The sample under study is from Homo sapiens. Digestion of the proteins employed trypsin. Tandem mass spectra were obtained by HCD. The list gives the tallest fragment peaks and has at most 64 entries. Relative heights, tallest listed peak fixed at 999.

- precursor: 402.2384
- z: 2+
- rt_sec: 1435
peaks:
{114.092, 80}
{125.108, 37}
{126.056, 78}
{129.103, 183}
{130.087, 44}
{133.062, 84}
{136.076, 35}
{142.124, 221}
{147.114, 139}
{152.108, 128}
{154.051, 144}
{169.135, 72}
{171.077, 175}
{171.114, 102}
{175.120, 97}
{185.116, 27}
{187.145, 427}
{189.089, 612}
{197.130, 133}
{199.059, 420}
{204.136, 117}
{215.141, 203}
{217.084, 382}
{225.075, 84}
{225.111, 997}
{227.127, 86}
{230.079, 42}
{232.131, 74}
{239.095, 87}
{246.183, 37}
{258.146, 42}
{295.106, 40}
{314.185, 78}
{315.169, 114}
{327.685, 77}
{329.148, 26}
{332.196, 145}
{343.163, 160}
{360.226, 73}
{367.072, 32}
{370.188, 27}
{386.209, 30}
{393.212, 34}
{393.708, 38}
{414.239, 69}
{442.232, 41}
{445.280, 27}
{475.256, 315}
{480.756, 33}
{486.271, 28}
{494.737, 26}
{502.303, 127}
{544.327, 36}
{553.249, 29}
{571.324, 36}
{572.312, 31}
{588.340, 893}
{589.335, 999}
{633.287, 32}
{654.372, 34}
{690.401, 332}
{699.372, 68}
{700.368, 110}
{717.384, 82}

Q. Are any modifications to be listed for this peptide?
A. No reportable modification.

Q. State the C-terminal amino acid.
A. Lysine, symbol K.

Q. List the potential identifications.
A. {"LTSGLQGK": 0.99}

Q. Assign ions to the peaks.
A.
589.335 y6
187.145 a2
215.141 b2
129.103 y1-H2O
332.196 y3
147.114 y1
197.130 b2-H2O
502.303 y5
204.136 y2
315.169 y3-NH3
314.185 y3-H2O
130.087 y1-NH3
258.146 int SGL
571.324 y6-H2O
572.312 y6-NH3
386.209 int SGLQ
445.280 y4

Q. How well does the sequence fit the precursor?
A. m/z calculated: 402.2347. Resulting error: +9.2 ppm.